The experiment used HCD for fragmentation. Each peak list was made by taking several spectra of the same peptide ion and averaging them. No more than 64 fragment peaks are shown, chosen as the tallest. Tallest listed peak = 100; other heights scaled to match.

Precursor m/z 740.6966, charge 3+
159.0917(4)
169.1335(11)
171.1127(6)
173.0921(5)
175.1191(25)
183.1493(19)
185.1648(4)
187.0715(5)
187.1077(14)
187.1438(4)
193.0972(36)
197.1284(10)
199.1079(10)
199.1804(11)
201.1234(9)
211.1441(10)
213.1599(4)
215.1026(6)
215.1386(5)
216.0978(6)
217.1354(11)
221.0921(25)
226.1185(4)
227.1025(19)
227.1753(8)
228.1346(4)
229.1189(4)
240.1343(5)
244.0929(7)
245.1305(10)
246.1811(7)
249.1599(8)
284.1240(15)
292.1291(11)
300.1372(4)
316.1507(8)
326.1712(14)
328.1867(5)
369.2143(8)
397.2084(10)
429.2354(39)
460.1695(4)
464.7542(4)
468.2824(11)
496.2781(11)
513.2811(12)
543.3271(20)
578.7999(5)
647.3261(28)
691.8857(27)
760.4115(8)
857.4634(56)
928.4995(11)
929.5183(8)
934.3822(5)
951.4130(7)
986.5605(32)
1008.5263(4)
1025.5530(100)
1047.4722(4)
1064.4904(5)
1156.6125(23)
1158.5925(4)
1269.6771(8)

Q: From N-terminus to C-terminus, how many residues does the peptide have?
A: Residue count: 20.

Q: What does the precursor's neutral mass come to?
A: Take the m/z, subtract 1.00728, multiply what remains by 3, and you get 2219.068 Da.

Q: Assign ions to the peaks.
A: 1025.5530 y9 | 857.4634 y7 | 429.2354 y7(2+) | 193.0972 a2 | 647.3261 y5 | 175.1191 y1 | 221.0921 b2 | 183.1493 int. PI-CO | 187.1077 int. DV-CO | 513.2811 y9(2+) | 928.4995 y8 | 217.1354 int. LM-CO | 292.1291 b3 | 197.1284 int. IT-H2O | 245.1305 int. LM | 211.1441 int. PI | 316.1507 int. TDV | 1269.6771 y11 | 760.4115 y6 | 929.5183 y8 iso1 | 244.0929 int. NE | 951.4130 b9 | 215.1026 int. DV | 216.0978 int. TN | 578.7999 y10(2+) | 215.1386 int. IT | 328.1867 int. DVL | 1064.4904 b10 | 934.3822 b9-NH3 | 173.0921 int. AT | 185.1648 int. VL-CO | 187.1438 int. IT-CO | 213.1599 int. VL | 1008.5263 y9-NH3 | 460.1695 int. NETD | 1047.4722 b10-NH3 | 300.1372 int. MPA | 464.7542 y8(2+)

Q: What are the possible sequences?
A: GYATNETDVLMPAPITYAHR (99%)

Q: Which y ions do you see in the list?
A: y1, y5, y6, y7, y8, y9, y10 and y11.